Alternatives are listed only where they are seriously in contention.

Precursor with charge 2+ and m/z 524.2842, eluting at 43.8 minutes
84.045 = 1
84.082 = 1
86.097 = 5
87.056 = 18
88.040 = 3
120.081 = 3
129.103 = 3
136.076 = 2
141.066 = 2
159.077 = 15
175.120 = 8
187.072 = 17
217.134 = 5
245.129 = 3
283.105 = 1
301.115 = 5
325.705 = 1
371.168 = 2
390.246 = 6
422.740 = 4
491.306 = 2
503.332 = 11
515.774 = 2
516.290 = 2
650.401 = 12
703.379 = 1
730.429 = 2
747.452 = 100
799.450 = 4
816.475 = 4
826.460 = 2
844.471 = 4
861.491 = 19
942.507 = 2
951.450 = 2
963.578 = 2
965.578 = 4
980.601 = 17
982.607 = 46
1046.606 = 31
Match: DANPFLSKR
Match confidence: high, 99%
Also possible: none found
Modified residues: none | Chemical formula: C46H74N14O14 | Theoretical neutral mass: 1046.5509 Da | Mass error: +2.8 ppm | Explained intensity: 66% | Cleavages seen: 6 of 8 | Species: Homo sapiens | Neutral mass: 1046.554 Da | Residues the ladder does not order: D1-A2, S7-K8
Explained peaks:
y6: 747.45
y7: 861.49
imm(N): 87.06
b2: 187.07
a2: 159.08
y5: 650.40
y4: 503.33
y1: 175.12
y3: 390.25
imm(L/I): 86.10
b3: 301.12
int(PF-CO): 217.13
y7-NH3++: 422.74
y7-NH3: 844.47
int(PF): 245.13
a1: 88.04
imm(F): 120.08
y6-NH3: 730.43
parent-NH3++: 515.77
y5++: 325.71
imm(K-NH3): 84.08
b3-H2O: 283.11

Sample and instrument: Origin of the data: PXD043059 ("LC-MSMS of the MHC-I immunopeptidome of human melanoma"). This one is from Homo sapiens. The sample: extract: MHC class I immunoprecipitated peptides. The peptides under study were measured in the absence of a protease digestion step. The mass spectrometer used for acquisition was orbitrap.